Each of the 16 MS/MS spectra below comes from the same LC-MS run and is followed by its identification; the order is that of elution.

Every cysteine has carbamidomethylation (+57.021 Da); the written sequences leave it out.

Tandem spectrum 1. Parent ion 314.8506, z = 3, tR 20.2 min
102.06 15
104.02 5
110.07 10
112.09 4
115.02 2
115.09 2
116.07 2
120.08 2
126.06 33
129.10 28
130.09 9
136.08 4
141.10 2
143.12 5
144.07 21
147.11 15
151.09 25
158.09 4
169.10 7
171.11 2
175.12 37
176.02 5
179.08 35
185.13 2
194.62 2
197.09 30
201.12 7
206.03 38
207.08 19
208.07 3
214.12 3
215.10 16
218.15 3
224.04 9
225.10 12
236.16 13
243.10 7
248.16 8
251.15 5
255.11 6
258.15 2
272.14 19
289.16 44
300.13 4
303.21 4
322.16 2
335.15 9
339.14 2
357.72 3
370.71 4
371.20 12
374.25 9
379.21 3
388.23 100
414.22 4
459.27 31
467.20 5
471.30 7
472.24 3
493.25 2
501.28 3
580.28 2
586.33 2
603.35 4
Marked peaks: 112.09 [imm(R-NH3)]; 158.09 [y1-NH3]; 175.12 [y1]; 201.12 [a2]; 236.16 [y4²⁺]; 303.21 [y2]; 357.72 [y6²⁺]; 374.25 [y3]; 471.30 [y4]; 472.24 [b4]
Interpretation: DLKDPAKR - 90%

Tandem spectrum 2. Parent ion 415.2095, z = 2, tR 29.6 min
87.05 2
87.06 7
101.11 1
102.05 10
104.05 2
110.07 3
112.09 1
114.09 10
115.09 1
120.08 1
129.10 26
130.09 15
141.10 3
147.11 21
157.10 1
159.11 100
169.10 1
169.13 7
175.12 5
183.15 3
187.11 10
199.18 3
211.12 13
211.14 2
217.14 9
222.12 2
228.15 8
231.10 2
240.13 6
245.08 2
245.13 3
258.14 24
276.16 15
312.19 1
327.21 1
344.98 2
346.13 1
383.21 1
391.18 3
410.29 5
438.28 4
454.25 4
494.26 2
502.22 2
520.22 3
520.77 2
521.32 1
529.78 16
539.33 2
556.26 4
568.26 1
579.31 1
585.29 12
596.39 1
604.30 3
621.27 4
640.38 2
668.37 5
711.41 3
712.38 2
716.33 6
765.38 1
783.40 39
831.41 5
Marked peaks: 104.05 [imm(M)]; 110.07 [imm(H)]; 112.09 [imm(R-NH3)]; 175.12 [y1]; 217.14 [a2]; 245.13 [b2]; 383.21 [y3]; 454.25 [y4]; 585.29 [y5]; 716.33 [y6]
Interpretation: IMMAAHR - 90%
Apparently also in the isolation window: SVARPITEDEK, 3+, precursor 415.56. Ions: 147.11 [y1]; 187.11 [b2]; 258.14 [b3]; 276.16 [y2]; 391.18 [y3]; 520.22 [y4]; 621.27 [y5]; 831.41 [y7]

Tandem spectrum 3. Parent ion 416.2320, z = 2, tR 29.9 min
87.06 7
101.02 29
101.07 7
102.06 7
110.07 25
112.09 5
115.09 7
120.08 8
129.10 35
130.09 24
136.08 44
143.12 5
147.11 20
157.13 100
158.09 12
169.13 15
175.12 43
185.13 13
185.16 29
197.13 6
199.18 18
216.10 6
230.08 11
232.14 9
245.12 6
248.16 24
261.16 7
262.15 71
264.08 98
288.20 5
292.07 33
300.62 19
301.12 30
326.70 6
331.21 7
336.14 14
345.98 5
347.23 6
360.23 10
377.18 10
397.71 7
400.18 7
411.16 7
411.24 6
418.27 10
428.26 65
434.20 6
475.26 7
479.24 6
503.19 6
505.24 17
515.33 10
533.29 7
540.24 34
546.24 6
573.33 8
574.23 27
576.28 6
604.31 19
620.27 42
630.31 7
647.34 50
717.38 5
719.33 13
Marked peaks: 87.06 [imm(N)]; 129.10 [y1-H2O]; 130.09 [y1-NH3]; 147.11 [y1]; 157.13 [a2]; 185.13 [b2]; 248.16 [y2]; 301.12 [internal NDA]; 347.23 [y3]; 400.18 [internal NDAV]; 418.27 [y4]; 533.29 [y5]; 630.31 [y6-NH3]; 647.34 [y6]
Interpretation: AINDAVTK - 99%

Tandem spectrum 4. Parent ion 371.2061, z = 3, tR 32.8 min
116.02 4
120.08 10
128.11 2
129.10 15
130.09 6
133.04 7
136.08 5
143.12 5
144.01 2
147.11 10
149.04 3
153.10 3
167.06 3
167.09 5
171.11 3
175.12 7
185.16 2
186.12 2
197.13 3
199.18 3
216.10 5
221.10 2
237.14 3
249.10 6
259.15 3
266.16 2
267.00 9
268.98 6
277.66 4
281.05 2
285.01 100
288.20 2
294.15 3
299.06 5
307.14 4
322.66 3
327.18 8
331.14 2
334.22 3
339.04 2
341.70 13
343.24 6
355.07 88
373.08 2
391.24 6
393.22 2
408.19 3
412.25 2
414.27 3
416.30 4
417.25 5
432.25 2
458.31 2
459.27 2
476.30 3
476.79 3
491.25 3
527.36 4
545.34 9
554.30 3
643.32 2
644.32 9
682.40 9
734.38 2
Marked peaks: 129.10 [y1-H2O]; 130.09 [y1-NH3]; 133.04 [a1]; 147.11 [y1]; 331.14 [b3]; 341.70 [y5²⁺]; 391.24 [y6²⁺]; 416.30 [y3]; 476.30 [y8²⁺]; 545.34 [y4]; 682.40 [y5]
Interpretation: CGLVHELRK - 99%

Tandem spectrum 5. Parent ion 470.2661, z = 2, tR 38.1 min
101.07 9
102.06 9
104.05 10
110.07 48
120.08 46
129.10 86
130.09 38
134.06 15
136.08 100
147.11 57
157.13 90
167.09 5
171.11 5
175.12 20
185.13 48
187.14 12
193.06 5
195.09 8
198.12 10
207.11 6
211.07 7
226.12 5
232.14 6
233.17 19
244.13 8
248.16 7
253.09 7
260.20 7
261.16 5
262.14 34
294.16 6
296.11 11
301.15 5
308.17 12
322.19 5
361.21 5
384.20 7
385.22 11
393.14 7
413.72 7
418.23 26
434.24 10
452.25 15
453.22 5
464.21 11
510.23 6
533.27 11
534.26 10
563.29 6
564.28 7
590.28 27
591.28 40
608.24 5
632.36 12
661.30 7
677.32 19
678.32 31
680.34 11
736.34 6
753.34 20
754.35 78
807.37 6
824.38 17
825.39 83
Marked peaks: 110.07 [imm(H)]; 129.10 [y1-H2O]; 130.09 [y1-NH3]; 147.11 [y1]; 171.11 [b2]; 260.20 [y2]; 308.17 [b3]; 385.22 [y7²⁺]; 413.72 [y8²⁺]; 632.36 [y6]; 680.34 [b7]
Interpretation: LGHVSDALK - 98%
Apparently also in the isolation window: IAYGDGVDK, 2+, precursor 469.23. Ions: 185.13 [b2]; 262.14 [y2]; 361.21 [y3]; 418.23 [y4]; 590.28 [y6]; 753.34 [y7]; 824.38 [y8]

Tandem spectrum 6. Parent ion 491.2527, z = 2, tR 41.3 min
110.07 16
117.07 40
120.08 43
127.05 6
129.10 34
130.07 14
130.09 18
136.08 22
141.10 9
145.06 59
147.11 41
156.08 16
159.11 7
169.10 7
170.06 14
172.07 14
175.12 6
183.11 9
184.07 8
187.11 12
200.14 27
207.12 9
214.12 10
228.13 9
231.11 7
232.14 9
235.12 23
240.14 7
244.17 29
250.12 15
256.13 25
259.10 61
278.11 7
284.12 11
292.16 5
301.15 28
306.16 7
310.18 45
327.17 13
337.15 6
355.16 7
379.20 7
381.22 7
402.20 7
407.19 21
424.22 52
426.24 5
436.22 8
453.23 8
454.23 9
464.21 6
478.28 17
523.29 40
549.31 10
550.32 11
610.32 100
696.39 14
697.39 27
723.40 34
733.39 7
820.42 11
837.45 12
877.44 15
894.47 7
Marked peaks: 117.07 [a2]; 127.05 [b2-H2O]; 129.10 [y1-H2O]; 130.09 [y1-NH3]; 136.08 [imm(Y)]; 145.06 [b2]; 147.11 [y1]; 159.11 [internal SV-CO]; 169.10 [internal SV-H2O]; 172.07 [internal GN]; 187.11 [internal SV]; 200.14 [internal NL-CO]; 214.12 [internal VN]; 228.13 [internal NL]; 231.11 [a3]; 250.12 [internal NY-CO]; 259.10 [b3]; 278.11 [internal NY]; 292.16 [y2-H2O]; 301.15 [internal SVN]; 310.18 [y2]; 355.16 [b4-NH3]; 407.19 [y3-NH3]; 424.22 [y3]; 464.21 [internal SVNY]; 523.29 [y4]; 610.32 [y5]; 723.40 [y6]; 820.42 [y7-NH3]; 837.45 [y7]; 877.44 [y8-NH3]; 894.47 [y8]
Interpretation: SGNLSVNYK - 99%

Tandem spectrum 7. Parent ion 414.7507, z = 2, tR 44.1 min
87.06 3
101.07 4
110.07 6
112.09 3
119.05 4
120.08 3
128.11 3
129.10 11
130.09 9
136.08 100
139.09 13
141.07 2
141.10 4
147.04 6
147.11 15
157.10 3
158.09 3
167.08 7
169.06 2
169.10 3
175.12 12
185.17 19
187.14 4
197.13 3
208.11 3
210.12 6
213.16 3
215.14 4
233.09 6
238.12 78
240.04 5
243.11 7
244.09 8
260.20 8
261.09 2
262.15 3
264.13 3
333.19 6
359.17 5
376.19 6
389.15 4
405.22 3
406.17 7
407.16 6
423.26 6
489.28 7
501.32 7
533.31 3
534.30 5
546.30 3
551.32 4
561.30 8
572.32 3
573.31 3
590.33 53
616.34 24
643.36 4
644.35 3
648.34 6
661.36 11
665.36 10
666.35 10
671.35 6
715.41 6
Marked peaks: 101.07 [imm(Q)]; 112.09 [imm(R-NH3)]; 158.09 [y1-NH3]; 175.12 [y1]; 185.17 [a2]; 213.16 [b2]; 501.32 [y4]; 616.34 [y5]; 715.41 [y6]
Interpretation: LVDQVVR - 85% / something unlisted - 15%

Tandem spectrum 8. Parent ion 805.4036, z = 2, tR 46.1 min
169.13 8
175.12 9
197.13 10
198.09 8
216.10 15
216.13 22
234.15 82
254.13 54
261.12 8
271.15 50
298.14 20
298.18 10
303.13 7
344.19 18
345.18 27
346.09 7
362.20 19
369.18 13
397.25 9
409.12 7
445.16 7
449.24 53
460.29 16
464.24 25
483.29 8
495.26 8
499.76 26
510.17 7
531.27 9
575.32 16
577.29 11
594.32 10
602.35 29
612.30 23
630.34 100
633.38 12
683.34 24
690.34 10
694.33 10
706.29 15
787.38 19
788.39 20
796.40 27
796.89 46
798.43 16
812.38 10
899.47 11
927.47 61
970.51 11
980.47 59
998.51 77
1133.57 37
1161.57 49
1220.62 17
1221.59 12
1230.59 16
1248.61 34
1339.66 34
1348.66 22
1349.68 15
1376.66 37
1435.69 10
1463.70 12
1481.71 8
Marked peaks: 169.13 [internal VP-CO]; 197.13 [internal VP]; 198.09 [internal SQ-H2O]; 216.10 [internal SQ]; 216.13 [y2-H2O]; 234.15 [y2]; 254.13 [b2-NH3]; 261.12 [internal PY]; 271.15 [b2]; 298.14 [internal PAE]; 303.13 [internal SQS]; 344.19 [y3-H2O]; 345.18 [y3-NH3]; 362.20 [y3]; 369.18 [internal PAEA]; 449.24 [y4]; 464.24 [b8²⁺]; 499.76 [b9²⁺]; 531.27 [b4]; 602.35 [a5]; 612.30 [y5]; 630.34 [b5]; 683.34 [y6]; 796.40 [precursor-H2O²⁺]; 796.89 [precursor-NH3²⁺]; 798.43 [b7]; 812.38 [y7]; 899.47 [a8]; 927.47 [b8]; 970.51 [a9]; 980.47 [y9]; 998.51 [b9]; 1133.57 [a10]; 1161.57 [b10]; 1230.59 [b11-H2O]; 1248.61 [b11]; 1339.66 [y12]; 1376.66 [b12]; 1435.69 [a13]; 1463.70 [b13]
Interpretation: NRPYVPAEAYSQSK - 99%

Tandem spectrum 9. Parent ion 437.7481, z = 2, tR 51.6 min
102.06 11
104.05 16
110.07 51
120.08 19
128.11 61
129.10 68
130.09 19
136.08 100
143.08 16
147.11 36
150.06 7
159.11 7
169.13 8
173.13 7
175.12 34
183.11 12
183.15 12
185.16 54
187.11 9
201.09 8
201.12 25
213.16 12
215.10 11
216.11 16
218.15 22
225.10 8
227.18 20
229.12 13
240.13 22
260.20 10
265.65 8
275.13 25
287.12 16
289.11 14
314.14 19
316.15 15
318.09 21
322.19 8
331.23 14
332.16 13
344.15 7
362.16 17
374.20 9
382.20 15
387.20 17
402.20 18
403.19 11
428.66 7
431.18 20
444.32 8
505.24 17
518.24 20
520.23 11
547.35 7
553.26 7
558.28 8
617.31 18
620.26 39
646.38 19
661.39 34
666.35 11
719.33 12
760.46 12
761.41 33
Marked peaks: 129.10 [y1-H2O]; 130.09 [y1-NH3]; 147.11 [y1]; 201.12 [a2]; 218.15 [y2]; 229.12 [b2]; 316.15 [b3]; 331.23 [y3]; 431.18 [b4]; 444.32 [y4]; 646.38 [y6]; 761.41 [y7]
Interpretation: IDSDIIAK - 99%

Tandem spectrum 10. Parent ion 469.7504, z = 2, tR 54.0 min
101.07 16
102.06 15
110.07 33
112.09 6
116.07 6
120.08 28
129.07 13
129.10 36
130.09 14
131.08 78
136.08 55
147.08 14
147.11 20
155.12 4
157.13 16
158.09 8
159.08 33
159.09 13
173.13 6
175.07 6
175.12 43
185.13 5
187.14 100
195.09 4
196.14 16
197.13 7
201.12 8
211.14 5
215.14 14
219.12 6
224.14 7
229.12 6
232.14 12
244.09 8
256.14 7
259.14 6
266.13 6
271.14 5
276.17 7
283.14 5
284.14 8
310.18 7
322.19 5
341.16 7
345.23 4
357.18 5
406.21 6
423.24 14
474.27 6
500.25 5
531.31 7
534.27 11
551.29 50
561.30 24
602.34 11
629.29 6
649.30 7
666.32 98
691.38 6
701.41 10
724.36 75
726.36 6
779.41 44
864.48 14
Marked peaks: 102.06 [imm(E)]; 112.09 [imm(R-NH3)]; 136.08 [imm(Y)]; 158.09 [y1-NH3]; 175.12 [y1]; 187.14 [a2]; 197.13 [b2-H2O]; 215.14 [b2]; 232.14 [y2]; 474.27 [y4]; 561.30 [y5]; 724.36 [y6]
Interpretation: TIYSLEGR - 98%
Apparently also in the isolation window: SAIDQFTR, 2+, precursor 469.24. Ions: 159.08 [b2]; 276.17 [y2]; 423.24 [y3]; 551.29 [y4]; 666.32 [y5]; 779.41 [y6]

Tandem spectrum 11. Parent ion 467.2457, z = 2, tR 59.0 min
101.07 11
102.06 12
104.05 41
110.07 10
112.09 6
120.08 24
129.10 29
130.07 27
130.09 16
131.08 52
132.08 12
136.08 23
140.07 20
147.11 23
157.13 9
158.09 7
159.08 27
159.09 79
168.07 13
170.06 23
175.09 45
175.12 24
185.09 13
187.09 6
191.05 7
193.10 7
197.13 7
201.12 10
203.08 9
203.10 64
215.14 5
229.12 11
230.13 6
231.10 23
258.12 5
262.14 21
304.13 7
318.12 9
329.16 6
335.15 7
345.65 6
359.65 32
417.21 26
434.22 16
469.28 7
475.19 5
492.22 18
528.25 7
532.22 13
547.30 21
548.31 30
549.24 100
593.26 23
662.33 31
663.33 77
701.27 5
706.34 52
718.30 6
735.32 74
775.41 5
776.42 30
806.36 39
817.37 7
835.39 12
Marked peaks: 112.09 [imm(R-NH3)]; 131.08 [a2]; 158.09 [y1-NH3]; 159.08 [b2]; 175.12 [y1]; 318.12 [y2-NH3]; 335.15 [y2]; 434.22 [y3]; 547.30 [y4]; 662.33 [y5]; 775.41 [y6]
Interpretation: SAIDIVCR - 90%

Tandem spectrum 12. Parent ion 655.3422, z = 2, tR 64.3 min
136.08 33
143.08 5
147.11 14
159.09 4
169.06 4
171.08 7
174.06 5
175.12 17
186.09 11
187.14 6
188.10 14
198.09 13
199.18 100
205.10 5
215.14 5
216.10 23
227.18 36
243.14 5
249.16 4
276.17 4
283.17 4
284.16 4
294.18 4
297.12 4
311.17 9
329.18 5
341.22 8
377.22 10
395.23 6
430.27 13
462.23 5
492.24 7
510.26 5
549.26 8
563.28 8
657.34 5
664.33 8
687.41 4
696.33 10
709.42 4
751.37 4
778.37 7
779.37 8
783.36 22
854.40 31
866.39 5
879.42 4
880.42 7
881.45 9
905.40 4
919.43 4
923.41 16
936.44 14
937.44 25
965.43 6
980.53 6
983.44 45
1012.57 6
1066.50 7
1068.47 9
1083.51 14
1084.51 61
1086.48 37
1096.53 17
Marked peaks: 175.12 [y1]; 199.18 [a2]; 227.18 [b2]; 276.17 [y2]; 377.22 [y3]; 492.24 [y4]; 563.28 [y5]; 664.33 [y6]; 778.37 [y7]; 879.42 [y8]; 936.44 [y9]; 1083.51 [y10]
Interpretation: IIFGTNTADTTR - 99%

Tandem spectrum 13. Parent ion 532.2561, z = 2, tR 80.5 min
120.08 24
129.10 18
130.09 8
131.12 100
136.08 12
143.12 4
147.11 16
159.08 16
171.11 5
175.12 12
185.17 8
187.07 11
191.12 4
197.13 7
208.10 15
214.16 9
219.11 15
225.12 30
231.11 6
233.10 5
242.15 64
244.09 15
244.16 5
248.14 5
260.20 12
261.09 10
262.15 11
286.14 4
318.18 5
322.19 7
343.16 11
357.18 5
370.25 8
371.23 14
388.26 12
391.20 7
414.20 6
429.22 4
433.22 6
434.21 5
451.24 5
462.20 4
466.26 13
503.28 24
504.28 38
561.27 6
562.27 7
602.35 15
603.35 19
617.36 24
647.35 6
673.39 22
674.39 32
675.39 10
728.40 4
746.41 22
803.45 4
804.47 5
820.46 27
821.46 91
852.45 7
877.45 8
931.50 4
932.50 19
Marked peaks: 159.08 [a2]; 175.12 [y1]; 187.07 [b2]; 262.15 [y2]; 391.20 [y3]; 504.28 [y4]; 617.36 [y5]; 728.40 [y6-H2O]; 746.41 [y6]; 877.45 [y7]
Interpretation: DAMELLESR - 99%

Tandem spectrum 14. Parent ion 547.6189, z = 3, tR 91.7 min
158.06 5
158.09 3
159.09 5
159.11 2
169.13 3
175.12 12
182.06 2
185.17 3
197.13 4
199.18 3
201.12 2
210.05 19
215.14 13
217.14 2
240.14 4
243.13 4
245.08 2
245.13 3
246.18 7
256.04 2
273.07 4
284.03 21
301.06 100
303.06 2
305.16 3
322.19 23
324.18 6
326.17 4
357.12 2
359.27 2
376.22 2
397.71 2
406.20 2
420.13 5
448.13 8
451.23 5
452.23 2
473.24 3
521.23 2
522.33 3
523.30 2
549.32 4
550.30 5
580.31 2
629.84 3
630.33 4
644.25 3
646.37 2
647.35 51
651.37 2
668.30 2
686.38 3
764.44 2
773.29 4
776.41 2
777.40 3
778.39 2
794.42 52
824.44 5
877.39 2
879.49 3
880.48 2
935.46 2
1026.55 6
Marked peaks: 215.14 [a2]; 243.13 [b2]; 246.18 [y2]; 359.27 [y3]; 522.33 [y4]; 651.37 [y5]; 764.44 [y6]; 877.39 [b7]; 879.49 [y7]; 1026.55 [y8]
Interpretation: LEDEKFDLEYIVK - 90%

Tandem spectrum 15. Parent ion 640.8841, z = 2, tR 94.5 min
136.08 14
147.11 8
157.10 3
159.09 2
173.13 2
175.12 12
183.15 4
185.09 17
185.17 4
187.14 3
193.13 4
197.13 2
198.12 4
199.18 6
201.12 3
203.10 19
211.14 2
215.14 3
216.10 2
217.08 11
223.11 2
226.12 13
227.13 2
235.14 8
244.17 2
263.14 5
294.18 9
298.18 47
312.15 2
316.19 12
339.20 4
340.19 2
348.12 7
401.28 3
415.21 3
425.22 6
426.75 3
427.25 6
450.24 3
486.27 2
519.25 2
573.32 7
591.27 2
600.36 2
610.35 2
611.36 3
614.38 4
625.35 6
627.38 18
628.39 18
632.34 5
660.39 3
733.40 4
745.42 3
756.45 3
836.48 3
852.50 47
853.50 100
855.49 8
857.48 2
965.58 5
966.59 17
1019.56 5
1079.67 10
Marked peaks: 175.12 [y1]; 185.09 [b2-H2O]; 203.10 [b2]; 298.18 [b3-H2O]; 316.19 [b3]; 339.20 [internal LPQ]; 340.19 [internal PEL]; 401.28 [y3]; 426.75 [y7²⁺]; 610.35 [y5-NH3]; 627.38 [y5]; 852.50 [y7]; 965.58 [y8]
Interpretation: TTILPQPELLR - 99%

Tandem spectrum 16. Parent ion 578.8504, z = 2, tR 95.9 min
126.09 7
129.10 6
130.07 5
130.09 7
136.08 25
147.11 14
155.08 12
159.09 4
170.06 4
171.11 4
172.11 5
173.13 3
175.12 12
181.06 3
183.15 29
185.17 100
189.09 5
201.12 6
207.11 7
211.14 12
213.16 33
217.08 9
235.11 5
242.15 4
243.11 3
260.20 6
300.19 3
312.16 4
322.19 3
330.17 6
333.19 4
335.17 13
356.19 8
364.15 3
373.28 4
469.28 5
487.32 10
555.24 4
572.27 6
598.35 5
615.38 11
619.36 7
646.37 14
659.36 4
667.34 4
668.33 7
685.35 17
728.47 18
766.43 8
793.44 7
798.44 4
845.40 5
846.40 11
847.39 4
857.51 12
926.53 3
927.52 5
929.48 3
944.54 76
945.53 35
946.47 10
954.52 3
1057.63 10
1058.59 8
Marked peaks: 129.10 [y1-H2O]; 130.09 [y1-NH3]; 147.11 [y1]; 173.13 [internal LS-CO]; 185.17 [a2]; 189.09 [internal SE-CO]; 201.12 [internal LS]; 213.16 [b2]; 217.08 [internal SE]; 242.15 [internal LQ]; 243.11 [internal QN]; 260.20 [y2]; 300.19 [b3]; 312.16 [internal LSE-H2O]; 330.17 [internal LSE]; 356.19 [internal LQN]; 373.28 [y3]; 469.28 [internal LQNL]; 487.32 [y4]; 598.35 [y5-NH3]; 615.38 [y5]; 728.47 [y6]; 857.51 [y7]; 926.53 [y8-H2O]; 927.52 [y8-NH3]; 944.54 [y8]; 1057.63 [y9]
Interpretation: VLSELQNLIK - 99%

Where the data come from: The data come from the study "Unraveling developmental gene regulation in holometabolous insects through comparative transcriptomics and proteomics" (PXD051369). The sample under study is from Bombyx mori. The sample: material: whole animal; time: egg, freshly laid (white); stage: egg. Cleaved with trypsin. Instrument: Orbitrap Exploris 480, HCD.